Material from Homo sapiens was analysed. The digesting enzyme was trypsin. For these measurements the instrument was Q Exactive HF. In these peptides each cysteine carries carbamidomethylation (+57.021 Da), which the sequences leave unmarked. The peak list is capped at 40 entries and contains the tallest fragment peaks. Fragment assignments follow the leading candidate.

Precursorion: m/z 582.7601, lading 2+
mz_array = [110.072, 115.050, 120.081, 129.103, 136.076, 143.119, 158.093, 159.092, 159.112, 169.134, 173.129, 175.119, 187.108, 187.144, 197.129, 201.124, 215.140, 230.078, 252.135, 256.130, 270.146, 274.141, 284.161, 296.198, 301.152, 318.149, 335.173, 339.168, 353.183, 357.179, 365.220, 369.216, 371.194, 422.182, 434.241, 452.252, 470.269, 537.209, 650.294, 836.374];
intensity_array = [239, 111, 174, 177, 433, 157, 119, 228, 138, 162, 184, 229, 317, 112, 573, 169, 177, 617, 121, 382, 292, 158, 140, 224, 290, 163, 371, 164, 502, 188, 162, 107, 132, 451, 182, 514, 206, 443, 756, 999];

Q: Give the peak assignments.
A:
- y1, 175.119
- y3, 422.182
- y4, 537.209
- y5, 650.294
- y6, 836.374
- b2, 115.050
- b3, 230.078
- y1-NH3, 158.093
- immonium W, 159.092

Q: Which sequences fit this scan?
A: GGDVWLDSCR, confident